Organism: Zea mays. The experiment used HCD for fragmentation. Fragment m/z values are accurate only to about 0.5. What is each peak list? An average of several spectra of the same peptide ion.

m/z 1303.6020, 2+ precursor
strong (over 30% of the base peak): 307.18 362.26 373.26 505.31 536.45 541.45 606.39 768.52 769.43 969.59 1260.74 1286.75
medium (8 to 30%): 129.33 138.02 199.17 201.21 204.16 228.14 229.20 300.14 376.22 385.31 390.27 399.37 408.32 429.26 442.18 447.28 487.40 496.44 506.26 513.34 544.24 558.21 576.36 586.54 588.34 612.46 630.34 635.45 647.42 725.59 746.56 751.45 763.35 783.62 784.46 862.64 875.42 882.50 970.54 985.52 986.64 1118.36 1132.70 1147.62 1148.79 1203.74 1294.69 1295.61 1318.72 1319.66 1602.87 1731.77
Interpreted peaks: 307.18 y2 +C[Carbamidomethyl]K, 408.32 y3 +T, 505.31 y4 +P, 606.39 y5 +T, 769.43 y6 +Y, 882.50 y7 +I, 969.59 y8 +S, 1132.70 y9 +Y, 1203.74 y10 +A, 1318.72 y11 +D, 1602.87 y14 +GNI, 1731.77 y15 +E, 362.26 b3 +VFD, 746.56 b7, 875.42 b8 +E, 390.27 y3-H2O, 487.40 y4-H2O, 588.34 y5-H2O, 751.45 y6-H2O, 229.20 b2-H2O, 986.64 b9-H2O, 447.28 a4, 647.42 a6, 1147.62 a11, 1260.74 a12, 1294.69 precursor-H2O++, 506.26 y4 isotope, 970.54 y8 isotope, 1319.66 y11 isotope
Likeliest peptide: VFDIAEAEEGNIDAYSIYTPTC[Carbamidomethyl]K (99%)
Modified residues: carbamidomethylation on C22; Matched intensity: 54%; Backbone bonds with an ion: 14 of 22; Order taken from the database: V1-D3, I4-A7, G10-I12, C22-K23